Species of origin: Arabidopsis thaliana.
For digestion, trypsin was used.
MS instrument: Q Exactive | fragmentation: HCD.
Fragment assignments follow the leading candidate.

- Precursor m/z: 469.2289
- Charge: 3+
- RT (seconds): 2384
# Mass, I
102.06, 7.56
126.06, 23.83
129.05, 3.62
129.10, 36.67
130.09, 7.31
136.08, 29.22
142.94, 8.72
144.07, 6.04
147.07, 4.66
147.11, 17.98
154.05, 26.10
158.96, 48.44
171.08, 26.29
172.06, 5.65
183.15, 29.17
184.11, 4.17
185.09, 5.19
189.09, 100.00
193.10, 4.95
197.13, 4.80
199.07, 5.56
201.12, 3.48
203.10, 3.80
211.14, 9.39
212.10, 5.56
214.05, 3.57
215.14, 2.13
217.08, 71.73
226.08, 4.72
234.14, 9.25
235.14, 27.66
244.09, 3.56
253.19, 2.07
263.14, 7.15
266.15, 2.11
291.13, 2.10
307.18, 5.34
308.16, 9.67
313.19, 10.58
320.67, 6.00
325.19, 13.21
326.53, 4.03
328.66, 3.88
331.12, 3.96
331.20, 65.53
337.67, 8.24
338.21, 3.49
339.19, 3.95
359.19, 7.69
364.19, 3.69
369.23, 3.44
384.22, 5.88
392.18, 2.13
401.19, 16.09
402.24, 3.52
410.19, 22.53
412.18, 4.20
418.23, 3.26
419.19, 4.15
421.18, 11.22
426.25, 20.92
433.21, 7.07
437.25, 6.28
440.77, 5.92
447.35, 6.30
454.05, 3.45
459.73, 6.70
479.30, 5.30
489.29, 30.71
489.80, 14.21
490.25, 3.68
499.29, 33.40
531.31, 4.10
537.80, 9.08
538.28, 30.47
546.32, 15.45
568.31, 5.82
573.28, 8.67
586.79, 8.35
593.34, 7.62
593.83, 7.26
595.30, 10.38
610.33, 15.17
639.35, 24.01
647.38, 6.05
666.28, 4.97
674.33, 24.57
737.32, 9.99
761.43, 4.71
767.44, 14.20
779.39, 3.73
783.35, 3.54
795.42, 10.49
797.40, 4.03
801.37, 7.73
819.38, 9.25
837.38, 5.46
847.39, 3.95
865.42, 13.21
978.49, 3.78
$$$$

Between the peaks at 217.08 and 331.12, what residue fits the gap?
The interval measures 114.04 and matches asparagine (N), residue mass 114.04.

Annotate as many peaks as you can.
147.11 (y1 +K), 234.14 (y2 +S), 331.20 (y3 +P), 402.24 (y4 +A), 499.29 (y5 +P), 666.28 (y6 +S(ph)), 737.32 (y7 +A), 865.42 (y8 +K), 433.21 (y8^2+), 978.49 (y9 +I), 538.28 (y10^2+ +P), 359.19 (y10^3+), 595.30 (y11^2+ +N), 217.08 (b2 +SE), 331.12 (b3 +N), 129.10 (y1-H2O), 130.09 (y1-NH3), 313.19 (y3-H2O), 384.22 (y4-H2O), 568.31 (y6-H3PO4), 639.35 (y7-H3PO4), 767.44 (y8-H3PO4), 440.77 (y9-H3PO4^2+), 489.29 (y10-H3PO4^2+), 546.32 (y11-H3PO4^2+), 586.79 (y11-NH3^2+), 199.07 (b2-H2O), 189.09 (a2), 183.15 (int PI-CO), 184.11 (int NP-CO), 185.09 (int PS), 211.14 (int PI), 212.10 (int NP), 226.08 (int EN-H2O), 244.09 (int EN), 325.19 (int NPI), 674.33 (int PIKAS(ph)P), 102.06 (imm. E)

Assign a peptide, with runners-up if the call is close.
SENPIKAS(ph)PAPSK - 99%